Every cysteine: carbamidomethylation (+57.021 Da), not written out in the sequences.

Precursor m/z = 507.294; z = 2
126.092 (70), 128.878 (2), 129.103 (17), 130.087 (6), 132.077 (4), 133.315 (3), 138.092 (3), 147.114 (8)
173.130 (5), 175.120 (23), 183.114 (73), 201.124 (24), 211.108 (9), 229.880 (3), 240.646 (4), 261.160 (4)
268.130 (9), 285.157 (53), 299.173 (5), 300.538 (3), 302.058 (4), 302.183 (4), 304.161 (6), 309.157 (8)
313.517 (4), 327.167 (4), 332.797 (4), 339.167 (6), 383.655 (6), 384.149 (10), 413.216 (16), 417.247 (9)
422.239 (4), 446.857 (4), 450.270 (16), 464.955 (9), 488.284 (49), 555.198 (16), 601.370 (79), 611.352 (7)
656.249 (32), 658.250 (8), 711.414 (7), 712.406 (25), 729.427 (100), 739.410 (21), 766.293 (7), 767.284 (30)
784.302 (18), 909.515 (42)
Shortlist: {"[Acetyl]-NKQLALER": "95%"}
Modifications: acetylation on the N-terminus
Molecular formula: C43H76N14O14
Calculated monoisotopic mass: 1012.5665 Da
Backbone bonds with an ion: 6 of 7
From protein: TIMELESS-interacting protein (TIPIN, Q9BVW5)
Location: 206-213
Species: Homo sapiens
Order taken from the database: N1-K2
Annotated peaks: 175.120 = y1; 304.161 = y2; 417.247 = y3; 488.284 = y4; 601.370 = y5; 729.427 = y6; 285.157 = b2; 413.216 = b3; 299.173 = b5^2+; 711.414 = y6-H2O; 712.406 = y6-NH3; 268.130 = b2-NH3

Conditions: The biological source of the sample is Homo sapiens. Peptides were produced with trypsin as the protease. These are HCD spectra.